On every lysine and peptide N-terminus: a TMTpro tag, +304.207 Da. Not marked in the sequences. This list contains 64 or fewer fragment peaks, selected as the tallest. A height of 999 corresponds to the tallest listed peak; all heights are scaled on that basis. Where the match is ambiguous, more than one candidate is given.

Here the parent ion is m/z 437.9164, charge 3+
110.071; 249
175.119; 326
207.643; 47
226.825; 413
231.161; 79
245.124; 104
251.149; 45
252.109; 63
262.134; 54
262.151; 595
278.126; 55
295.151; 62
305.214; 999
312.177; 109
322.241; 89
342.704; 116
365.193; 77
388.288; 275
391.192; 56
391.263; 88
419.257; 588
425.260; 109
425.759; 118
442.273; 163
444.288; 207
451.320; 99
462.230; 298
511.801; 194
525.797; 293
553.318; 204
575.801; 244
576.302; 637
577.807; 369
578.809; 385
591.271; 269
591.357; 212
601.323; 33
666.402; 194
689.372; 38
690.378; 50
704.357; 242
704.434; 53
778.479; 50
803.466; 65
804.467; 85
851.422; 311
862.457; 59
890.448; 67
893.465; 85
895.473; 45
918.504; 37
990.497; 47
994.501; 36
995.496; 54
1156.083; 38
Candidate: RFLEAESR, almost certain, 99%
Molecular formula: C51[13C]7H95N15[15N]2O17 | Precursor mass error: +0.5 ppm | Explained intensity: 40% | Bond coverage: 7 of 7 | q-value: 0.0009 | From protein: ABC-type daunorubicin resistance ATP-binding protein (drrA, Q6MHF8) | Residues: 267-274 | Precursor neutral mass: 1310.727 Da | Order taken from the database: none
Matched peaks: 175.119 [y1] | 262.151 [y2] | 391.192 [y3] | 462.230 [y4] | 591.271 [y5] | 704.357 [y6] | 851.422 [y7] | 231.161 [b1^2] | 425.759 [b4^2] | 525.797 [b6^2] | 245.124 [y2-NH3] | 591.357 [b2-NH3] | 704.434 [b3-NH3] | 305.214 [tag ion]
Likely interfering peptide: NDKGELNHIQIHR [z=5] - 312.177 [y2] | 425.260 [y3] | 553.318 [y4] | 666.402 [y5] | 803.466 [y6]

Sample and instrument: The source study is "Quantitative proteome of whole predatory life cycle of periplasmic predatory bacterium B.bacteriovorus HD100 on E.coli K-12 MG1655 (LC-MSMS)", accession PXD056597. This one is from Bdellovibrio bacteriovorus HD100. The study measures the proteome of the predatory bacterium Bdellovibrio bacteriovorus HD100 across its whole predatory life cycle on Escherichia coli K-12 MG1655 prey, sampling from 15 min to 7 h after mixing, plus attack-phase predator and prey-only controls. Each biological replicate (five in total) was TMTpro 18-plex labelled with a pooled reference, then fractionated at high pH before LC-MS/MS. Sample details: strain: HD100 and K-12 MG1655; material: cell pellet; genotype: wild type; medium: Ca/HEPES buffer. enzyme=trypsin. Instrument for these spectra: Orbitrap Fusion Lumos.